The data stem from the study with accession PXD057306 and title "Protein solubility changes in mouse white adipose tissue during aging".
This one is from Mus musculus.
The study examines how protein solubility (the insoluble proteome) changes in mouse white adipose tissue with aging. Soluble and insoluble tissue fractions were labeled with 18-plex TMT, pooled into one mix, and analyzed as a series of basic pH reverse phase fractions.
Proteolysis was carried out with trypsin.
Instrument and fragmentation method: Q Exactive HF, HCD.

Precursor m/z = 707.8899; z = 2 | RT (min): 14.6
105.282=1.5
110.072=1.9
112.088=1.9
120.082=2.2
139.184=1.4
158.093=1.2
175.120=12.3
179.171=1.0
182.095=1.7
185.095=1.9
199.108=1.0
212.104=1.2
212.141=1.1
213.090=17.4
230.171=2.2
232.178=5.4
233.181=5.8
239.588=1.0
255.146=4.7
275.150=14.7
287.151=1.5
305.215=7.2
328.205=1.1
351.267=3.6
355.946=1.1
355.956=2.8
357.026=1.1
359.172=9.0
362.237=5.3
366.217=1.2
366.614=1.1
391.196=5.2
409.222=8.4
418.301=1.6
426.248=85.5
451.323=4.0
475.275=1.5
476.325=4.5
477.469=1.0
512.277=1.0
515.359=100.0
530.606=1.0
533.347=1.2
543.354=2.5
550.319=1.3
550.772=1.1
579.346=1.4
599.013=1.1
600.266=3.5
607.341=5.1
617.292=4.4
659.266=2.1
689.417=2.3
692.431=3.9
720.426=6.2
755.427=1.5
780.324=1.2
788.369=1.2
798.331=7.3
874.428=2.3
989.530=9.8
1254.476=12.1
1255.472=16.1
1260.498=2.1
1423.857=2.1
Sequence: [TMTpro]-GTSGLPGDPGPR, very high, 98%
Formula: C54[13C]7H100N16[15N]2O20
Precursor mass error: +8.2 ppm
Intensity explained: 37%
Bond coverage: 6 of 11
Neutral mass: 1413.765 Da
Assignments:
112.088	imm R-NH3
158.093	y1-NH3+
175.120	y1+
255.146	y2-NH3+
305.215	intact tag
362.237	b1+
409.222	y4-NH3+
426.248	y4+
550.319	b3+
579.346	a4+
607.341	b4+
692.431	a5+
720.426	b5+
989.530	b8+